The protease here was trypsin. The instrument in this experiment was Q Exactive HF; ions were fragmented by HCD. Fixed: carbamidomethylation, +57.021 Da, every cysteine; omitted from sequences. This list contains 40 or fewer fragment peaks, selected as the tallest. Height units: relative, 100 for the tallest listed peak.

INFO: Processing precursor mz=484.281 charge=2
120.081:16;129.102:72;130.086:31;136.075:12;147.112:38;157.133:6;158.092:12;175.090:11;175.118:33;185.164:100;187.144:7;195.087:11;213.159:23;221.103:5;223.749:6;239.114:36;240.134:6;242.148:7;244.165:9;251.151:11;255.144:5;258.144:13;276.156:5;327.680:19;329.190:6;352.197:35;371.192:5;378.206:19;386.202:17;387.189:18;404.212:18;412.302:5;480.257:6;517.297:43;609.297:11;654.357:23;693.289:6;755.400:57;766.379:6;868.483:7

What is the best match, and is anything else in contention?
{"VITHLQEK": 0.99}

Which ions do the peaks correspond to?
a2 (185.164), y1-H2O (129.102), y6 (755.400), y4 (517.297), y1 (147.112), int TH (239.114), int ITH (352.197), y1-NH3 (130.086), y5 (654.357), b2 (213.159), y5++ (327.680), y6++ (378.206), y3-NH3 (387.189), y3 (404.212), y3-H2O (386.202), y2-H2O (258.144), int HL (251.151), int LQ (242.148), y7 (868.483), int THLQ (480.257), y2 (276.156), int TH-H2O (221.103), int LQE (371.192)

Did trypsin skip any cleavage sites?
Zero.

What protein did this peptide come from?
Golgin subfamily A member 1 (Golga1, Q9CW79), residues 292 to 299.

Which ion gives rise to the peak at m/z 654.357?
That peak, m/z 654.357, is y5: the last 5 residues (HLQEK), charge 1+.